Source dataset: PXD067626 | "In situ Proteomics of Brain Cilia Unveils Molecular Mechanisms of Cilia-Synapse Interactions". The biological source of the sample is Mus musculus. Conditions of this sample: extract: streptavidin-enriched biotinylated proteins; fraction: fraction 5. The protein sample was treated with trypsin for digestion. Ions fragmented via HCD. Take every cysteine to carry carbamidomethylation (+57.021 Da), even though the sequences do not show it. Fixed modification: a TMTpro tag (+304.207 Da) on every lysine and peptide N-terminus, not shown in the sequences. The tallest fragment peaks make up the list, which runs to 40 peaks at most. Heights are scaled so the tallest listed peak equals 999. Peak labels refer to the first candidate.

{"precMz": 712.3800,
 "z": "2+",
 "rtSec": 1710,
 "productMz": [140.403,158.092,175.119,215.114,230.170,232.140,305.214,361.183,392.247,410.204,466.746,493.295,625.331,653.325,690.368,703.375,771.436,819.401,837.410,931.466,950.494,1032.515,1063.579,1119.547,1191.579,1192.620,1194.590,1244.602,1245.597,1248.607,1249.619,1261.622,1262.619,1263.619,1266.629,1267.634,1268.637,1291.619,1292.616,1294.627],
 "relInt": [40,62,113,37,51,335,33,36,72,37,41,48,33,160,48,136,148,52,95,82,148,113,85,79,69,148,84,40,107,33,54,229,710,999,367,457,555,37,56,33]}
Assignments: 175.119 (y1+ +R), 232.140 (y2+ +G), 361.183 (y3+ +E), 771.436 (y7+), 931.466 (y8+ +C), 1032.515 (y9+ +T), 392.247 (b1+ +S), 493.295 (b2+ +T), 653.325 (b3+ +C), 837.410 (b5+ +PS), 950.494 (b6+ +L), 1063.579 (b7+ +I), 1192.620 (b8+ +E), 158.092 (y1-NH3+), 215.114 (y2-NH3+), 819.401 (b5-H2O+), 625.331 (a3+), 703.375 (parent-H2O++), 305.214 (intact tag)
Top hit: STCPSLIEGR
Estimated probability: 99%
Other possibilities: none found
Share of listed intensity explained: 32%
Bonds covered: 8 of 9
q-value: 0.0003
Source protein: Kinesin-like protein KIF1A (Kif1a, P33173)
Taxon: Mus musculus
Specificity: one end was not made by the enzyme
Order not shown by the fragments: P4-S5